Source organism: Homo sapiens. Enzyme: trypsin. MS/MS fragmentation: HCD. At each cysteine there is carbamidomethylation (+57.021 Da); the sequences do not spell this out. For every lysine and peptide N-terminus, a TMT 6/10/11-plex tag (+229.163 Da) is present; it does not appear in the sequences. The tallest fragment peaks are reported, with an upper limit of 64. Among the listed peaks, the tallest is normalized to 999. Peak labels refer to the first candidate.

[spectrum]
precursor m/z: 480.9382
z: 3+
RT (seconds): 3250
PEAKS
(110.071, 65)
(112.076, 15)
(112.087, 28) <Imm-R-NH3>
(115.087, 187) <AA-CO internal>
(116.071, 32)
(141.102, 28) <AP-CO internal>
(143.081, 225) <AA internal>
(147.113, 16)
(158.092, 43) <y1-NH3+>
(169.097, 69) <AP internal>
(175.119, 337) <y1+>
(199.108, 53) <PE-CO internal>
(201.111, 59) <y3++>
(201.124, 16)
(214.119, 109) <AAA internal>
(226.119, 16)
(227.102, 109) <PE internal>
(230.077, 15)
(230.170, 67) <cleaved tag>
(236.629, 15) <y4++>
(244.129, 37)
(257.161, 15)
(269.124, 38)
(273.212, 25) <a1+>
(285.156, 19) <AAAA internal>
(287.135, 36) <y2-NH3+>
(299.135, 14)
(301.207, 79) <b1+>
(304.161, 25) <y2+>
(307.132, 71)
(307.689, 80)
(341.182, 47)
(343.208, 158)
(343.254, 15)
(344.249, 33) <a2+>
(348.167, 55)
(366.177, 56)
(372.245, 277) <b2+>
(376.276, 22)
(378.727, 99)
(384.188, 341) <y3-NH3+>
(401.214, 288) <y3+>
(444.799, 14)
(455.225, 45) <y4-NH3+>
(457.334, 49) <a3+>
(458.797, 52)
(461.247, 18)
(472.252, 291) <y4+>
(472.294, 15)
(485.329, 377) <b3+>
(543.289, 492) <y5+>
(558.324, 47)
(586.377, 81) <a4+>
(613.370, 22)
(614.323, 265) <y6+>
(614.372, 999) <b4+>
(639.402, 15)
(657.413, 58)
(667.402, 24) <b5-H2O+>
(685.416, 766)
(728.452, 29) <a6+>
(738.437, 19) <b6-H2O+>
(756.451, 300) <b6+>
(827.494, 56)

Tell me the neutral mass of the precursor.
Multiplying (m/z − 1.00728) by 3 gives a neutral mass of 1439.793 Da.

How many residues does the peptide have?
Its length is 13 residues.

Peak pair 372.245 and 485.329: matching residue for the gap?
A residue mass of 113.084, that of leucine or isoleucine (L/I), matches the observed gap of 113.084.

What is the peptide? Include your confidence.
AALEAAAAAAPER, probability 0.99

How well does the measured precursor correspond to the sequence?
Since the calculated m/z is 480.9385, the error works out to -0.5 ppm.